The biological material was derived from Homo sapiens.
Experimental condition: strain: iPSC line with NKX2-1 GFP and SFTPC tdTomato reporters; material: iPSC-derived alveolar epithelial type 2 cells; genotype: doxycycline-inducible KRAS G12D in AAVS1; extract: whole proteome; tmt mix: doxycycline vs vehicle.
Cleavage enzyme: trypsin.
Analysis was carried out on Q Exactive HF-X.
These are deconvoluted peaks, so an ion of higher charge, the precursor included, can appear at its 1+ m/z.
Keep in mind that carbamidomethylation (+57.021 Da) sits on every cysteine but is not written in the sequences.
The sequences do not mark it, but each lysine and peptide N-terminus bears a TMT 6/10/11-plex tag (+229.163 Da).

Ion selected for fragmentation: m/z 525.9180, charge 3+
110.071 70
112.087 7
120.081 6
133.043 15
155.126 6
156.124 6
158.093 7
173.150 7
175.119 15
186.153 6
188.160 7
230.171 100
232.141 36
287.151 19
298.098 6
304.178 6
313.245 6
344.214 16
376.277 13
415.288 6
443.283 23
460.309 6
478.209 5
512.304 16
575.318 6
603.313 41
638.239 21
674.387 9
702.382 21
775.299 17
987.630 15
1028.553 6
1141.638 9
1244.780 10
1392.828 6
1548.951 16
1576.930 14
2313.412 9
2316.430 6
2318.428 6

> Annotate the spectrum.
175.119: y1 +R
232.141: y2 +G
478.209: y4 +MD
638.239: y5 +C
775.299: y6 +H
344.214: b1 +N
443.283: b2 +V
603.313: b3 +C
702.382: b4 +V
158.093: y1-NH3
415.288: a2
575.318: a3
674.387: a4
298.098: HC internal
110.071: H immonium
112.087: R-NH3 immonium
133.043: C(cam) immonium
230.171: cleaved tag

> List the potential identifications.
1. NVCVVHCMDGR 99%

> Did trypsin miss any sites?
No, none.

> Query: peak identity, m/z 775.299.
m/z 775.299 is assigned as y6, that is, the last 6 residues (HCMDGR), charge 1+.